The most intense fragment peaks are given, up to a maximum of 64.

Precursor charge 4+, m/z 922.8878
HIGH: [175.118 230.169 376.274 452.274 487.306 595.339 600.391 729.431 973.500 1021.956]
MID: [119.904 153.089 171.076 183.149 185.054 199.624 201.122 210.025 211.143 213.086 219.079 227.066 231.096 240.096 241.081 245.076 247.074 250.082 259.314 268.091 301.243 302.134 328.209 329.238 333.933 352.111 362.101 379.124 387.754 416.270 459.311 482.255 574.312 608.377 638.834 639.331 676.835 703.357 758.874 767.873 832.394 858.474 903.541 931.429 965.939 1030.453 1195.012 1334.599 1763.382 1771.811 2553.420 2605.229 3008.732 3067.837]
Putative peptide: (tmt)-VSALEEDMDDVES(ph)S(ph)EEEEEEDEK(tmt)LER (0.99)
Mods: a TMT 6/10/11-plex tag on the N-terminus, phosphorylation on S13, phosphorylation on S14 and a TMT 6/10/11-plex tag on K23 | Elemental formula: C138[13C]8H234N32[15N]2O70P2S | Calculated monoisotopic mass: 3687.5201 Da | Precursor error: +0.5 ppm | Matched intensity: 61% | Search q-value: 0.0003 | Precursor neutral mass: 3687.522 Da
Peak annotations:
  175.118 y1
  387.754 y4 2+
  903.541 y5
  452.274 y5 2+
  574.312 y7 2+
  638.834 y8 2+
  703.357 y9 2+
  767.873 y10 2+
  832.394 y11 2+
  329.238 b1
  416.270 b2
  487.306 b3
  600.391 b4
  729.431 b5
  858.474 b6
  973.500 b7
  1334.599 b10
  758.874 y10-H2O 2+
  931.429 y13-H3PO4 2+
  301.243 a1
  459.311 a3
  219.079 int DM-CO
  227.066 int ED-H2O
  245.076 int ED
  247.074 int DM
  362.101 int DMD
  230.169 cleaved tag
  639.331 y8 2+ isotope

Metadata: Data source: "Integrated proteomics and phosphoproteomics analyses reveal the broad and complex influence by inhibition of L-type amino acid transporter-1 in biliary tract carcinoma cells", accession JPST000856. This one is from Homo sapiens. Recorded for this sample: strain: HuCCT1; material: biliary tract cancer cells; extract: whole proteome. Digestion was done with trypsin. Instrument of acquisition: Q Exactive.